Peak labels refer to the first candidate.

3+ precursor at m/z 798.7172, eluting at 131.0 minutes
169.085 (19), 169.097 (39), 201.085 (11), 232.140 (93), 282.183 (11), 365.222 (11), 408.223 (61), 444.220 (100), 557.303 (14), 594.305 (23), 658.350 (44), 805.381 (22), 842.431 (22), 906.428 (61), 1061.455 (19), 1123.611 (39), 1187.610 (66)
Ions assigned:
- y2+, 232.140
- y4+, 444.220
- y5+, 557.303
- y6+, 658.350
- y7+, 805.381
- y8+, 906.428
- y11+, 1187.610
- y11++, 594.305
- y8-CH4SO+, 842.431
- y11-CH4SO+, 1123.611
- internal-PA, 169.097
- internal-AE, 201.085
- internal-PAL, 282.183
Best match: GNEM[+15.9949]AEVLAEFPALTM[+15.9949]TLPDGR [90%]
PTMs: oxidation on M4 and oxidation on M16; Theoretical neutral mass: 2393.1243 Da; Precursor mass error: +2.3 ppm; Matched intensity: 83%; Protein: H(+)-transporting two-sector ATPase (CHLRE_10g461050v5, A8I164); Protein positions: 274-295; Species: Chlamydomonas reinhardtii; Neutral mass: 2393.130 Da; Residues the ladder does not order: G1-F11, P12-L14, P19-D20, G21-R22

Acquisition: This one is from Chlamydomonas reinhardtii. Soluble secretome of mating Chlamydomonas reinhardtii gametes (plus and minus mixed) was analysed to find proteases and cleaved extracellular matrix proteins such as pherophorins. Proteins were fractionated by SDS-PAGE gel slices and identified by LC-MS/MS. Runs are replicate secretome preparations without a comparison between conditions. Sample details: material: soluble secretome of mating gametes; extract: SDS-PAGE gel slice, tryptic digest. The protease used was trypsin. What were the spectra measured on? Orbitrap Fusion.